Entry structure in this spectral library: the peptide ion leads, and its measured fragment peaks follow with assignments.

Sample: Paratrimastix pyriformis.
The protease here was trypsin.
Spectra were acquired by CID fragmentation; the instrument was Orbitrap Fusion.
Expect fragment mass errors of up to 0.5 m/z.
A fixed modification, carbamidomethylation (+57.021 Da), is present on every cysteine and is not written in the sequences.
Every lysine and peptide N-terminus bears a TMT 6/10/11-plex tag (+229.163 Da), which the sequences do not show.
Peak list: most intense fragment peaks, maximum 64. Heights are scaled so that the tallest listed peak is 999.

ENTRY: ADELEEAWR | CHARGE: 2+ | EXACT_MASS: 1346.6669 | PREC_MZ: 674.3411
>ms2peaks
229.16 → 40
230.22 → 136
258.27 → 40
273.28 → 65 [a1]
299.18 → 44
301.25 → 149 [b1]
327.19 → 51
344.27 → 183 [y2-NH3]
361.19 → 72 [y2]
376.20 → 79
394.12 → 46
397.19 → 39
415.28 → 98 [y3-NH3]
416.23 → 691 [b2]
417.00 → 72
432.28 → 688 [y3]
504.35 → 54
505.23 → 45
517.27 → 78 [a3]
524.37 → 48 [y8++]
543.29 → 51 [y4-H2O]
545.33 → 402 [b3]
561.28 → 586 [y4]
562.27 → 54 [y4 13C]
587.21 → 56
610.34 → 43
626.33 → 46
627.28 → 81
629.99 → 41
633.28 → 55
643.78 → 40
647.27 → 41
653.22 → 80
656.54 → 73
658.30 → 288 [b4]
665.32 → 394 [p-H2O++]
690.22 → 70
720.30 → 106
721.40 → 195
722.45 → 65
759.38 → 85
787.35 → 744 [b5]
803.48 → 349 [y6]
820.54 → 76
888.38 → 102
914.61 → 137
916.46 → 999 [b6]
917.77 → 50
930.45 → 44
932.54 → 774 [y7]
934.21 → 51
959.58 → 39 [a7]
969.34 → 46
987.56 → 847 [b7]
1047.62 → 252 [y8]
1118.66 → 205
1145.74 → 101
1173.69 → 221 [b8]
1175.64 → 73
1189.64 → 111
1190.61 → 135
1191.62 → 311
1192.66 → 460
1193.71 → 188
$$$$
P(correct): 99%

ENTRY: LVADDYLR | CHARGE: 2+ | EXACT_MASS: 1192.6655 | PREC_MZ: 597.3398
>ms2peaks
175.15 → 59 [y1]
230.20 → 150
231.16 → 31
271.09 → 24 [y2-NH3]
315.33 → 62 [a1]
317.37 → 29
343.25 → 154 [b1]
376.41 → 71
386.71 → 41
414.39 → 26 [a2]
416.34 → 34
430.40 → 60
431.48 → 26
434.18 → 38 [y3-NH3]
442.39 → 147 [b2]
447.21 → 39
451.30 → 928 [y3]
487.02 → 25
507.31 → 23
508.34 → 29
509.30 → 25
513.39 → 73 [b3]
543.36 → 63
544.34 → 41
556.58 → 25
565.08 → 82
566.23 → 637 [y4]
567.30 → 57 [y4 13C]
574.27 → 30
576.14 → 37
578.37 → 41
579.38 → 50
580.46 → 51
582.33 → 30
585.57 → 76
586.83 → 25
588.43 → 232 [p-H2O++]
614.22 → 43
628.35 → 643 [b4]
629.49 → 43 [b4 13C]
630.77 → 25
649.33 → 30
650.36 → 66
651.26 → 65
663.25 → 33 [y5-H2O]
663.88 → 35
681.15 → 32
685.39 → 47
686.46 → 25
698.92 → 38
743.40 → 999 [b5]
744.57 → 45 [b5 13C]
752.34 → 116 [y6]
764.35 → 38
818.22 → 23
851.55 → 206 [y7]
906.49 → 246 [b6]
964.50 → 82
1019.59 → 153 [b7]
1035.59 → 105
1036.64 → 97
1037.58 → 147
1038.63 → 129
1039.73 → 87
$$$$
P(correct): 99%

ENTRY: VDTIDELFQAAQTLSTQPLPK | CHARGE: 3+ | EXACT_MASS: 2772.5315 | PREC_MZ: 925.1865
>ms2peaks
376.08 → 68
473.42 → 330 [y2]
474.38 → 111 [y2 13C]
485.84 → 36
582.31 → 44
662.69 → 38
673.93 → 35
681.56 → 108 [b10++]
682.29 → 124
683.40 → 999 [y4]
684.42 → 306 [y4 13C]
716.88 → 142 [b11++]
781.27 → 60 [b12++]
794.71 → 52
804.42 → 51
805.71 → 37
809.60 → 46
810.62 → 35
811.50 → 81 [y5]
822.27 → 126
823.05 → 253
828.95 → 57
831.52 → 147 [b13++]
832.28 → 46
850.54 → 36
877.68 → 42
879.38 → 643
880.95 → 36
887.34 → 56
888.42 → 137 [b14++]
899.63 → 39
900.98 → 39
907.54 → 99
912.45 → 51 [y6]
913.39 → 157
914.09 → 35
931.83 → 162 [b15++]
964.51 → 106
973.15 → 146 [b16-H2O++]
982.19 → 52 [b16++]
999.49 → 54 [y7]
1000.59 → 41 [y7 13C]
1015.65 → 78 [b7]
1016.49 → 43 [b7 13C]
1028.66 → 122
1032.36 → 36
1036.99 → 59
1037.73 → 109
1038.58 → 35
1046.77 → 272
1096.35 → 44
1151.23 → 106 [b19++]
1152.23 → 50
1162.56 → 71 [b8]
1163.53 → 42 [b8 13C]
1200.35 → 35
1290.81 → 76 [b9]
1291.83 → 44 [b9 13C]
1361.97 → 53 [b10]
1362.92 → 53 [b10 13C]
1432.90 → 55 [b11]
1433.83 → 95
1561.03 → 63 [b12]
1562.01 → 57 [b12 13C]
$$$$
P(correct): 99%

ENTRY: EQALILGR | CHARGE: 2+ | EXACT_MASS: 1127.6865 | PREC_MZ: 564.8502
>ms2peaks
175.22 → 151 [y1]
215.20 → 131
230.26 → 206
328.27 → 151
331.26 → 140 [a1]
359.27 → 292 [b1]
376.24 → 291
377.27 → 120
408.36 → 80
439.45 → 87
458.31 → 119 [y4]
465.47 → 70
474.29 → 121
475.32 → 131
486.49 → 63
487.27 → 197 [b2]
488.98 → 270
490.22 → 105
491.30 → 86
498.89 → 187
507.84 → 81
509.88 → 174
530.18 → 80
531.23 → 60
532.58 → 117
538.49 → 220
541.60 → 80
543.59 → 218
545.25 → 86
546.23 → 90
546.87 → 88
548.73 → 74
549.46 → 71
552.74 → 94
553.63 → 102
555.89 → 999 [p-H2O++]
558.35 → 339 [b3]
571.26 → 63 [y5]
574.25 → 116
602.53 → 215
604.18 → 104
609.73 → 234
617.16 → 85
639.36 → 104
642.29 → 106 [y6]
643.36 → 123 [a4]
659.54 → 74
671.36 → 636 [b4]
675.27 → 90
740.03 → 76
752.33 → 141
753.25 → 214
770.50 → 504 [y7]
784.41 → 781 [b5]
859.49 → 238
897.67 → 351 [b6]
899.46 → 264
954.57 → 256 [b7]
956.00 → 109
970.62 → 211
971.56 → 348
972.51 → 510
973.51 → 816
974.61 → 268
$$$$
P(correct): 99%

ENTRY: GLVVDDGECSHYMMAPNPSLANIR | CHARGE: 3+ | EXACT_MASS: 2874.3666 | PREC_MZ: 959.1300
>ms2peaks
400.17 → 57 [b2]
473.28 → 43 [y4]
499.31 → 59 [b3]
598.66 → 117 [b4]
676.78 → 76
686.09 → 416
691.06 → 258
699.99 → 607 [b11++]
713.38 → 205 [b5]
714.39 → 64 [b5 13C]
767.57 → 216
770.29 → 172 [y7]
771.36 → 92 [y7 13C]
772.99 → 54
781.64 → 918 [b12++]
807.74 → 52
826.01 → 41
828.48 → 275 [b6]
829.48 → 105 [b6 13C]
832.93 → 67
838.06 → 44 [b13-H2O++]
846.78 → 417 [b13++]
847.60 → 703
898.73 → 119
903.48 → 38 [b14-H2O++]
912.37 → 393 [b14++]
913.15 → 526
914.52 → 52
923.17 → 55
928.98 → 141
931.69 → 66 [y16++]
933.86 → 63
942.79 → 64
943.65 → 54
947.80 → 297 [b15++]
948.50 → 544
950.00 → 46
981.57 → 999 [y9]
982.72 → 770 [y9 13C]
1014.59 → 88 [b8]
1015.55 → 47 [b8 13C]
1024.45 → 67 [y18++]
1025.18 → 144
1052.61 → 439 [y10]
1053.66 → 392
1054.86 → 157
1082.59 → 234
1174.59 → 56 [b9]
1183.70 → 281 [y11]
1184.66 → 202 [y11 13C]
1185.80 → 85
1189.32 → 46 [y21++]
1193.33 → 59
1243.65 → 84 [b10-H2O]
1244.65 → 52 [b10-H2O 13C]
1261.65 → 143 [b10]
1262.73 → 74 [b10 13C]
1314.80 → 311 [y12]
1315.77 → 294 [y12 13C]
1316.76 → 40
1351.61 → 66
1361.30 → 39
1477.90 → 164 [y13]
1478.91 → 155 [y13 13C]
$$$$
P(correct): 99%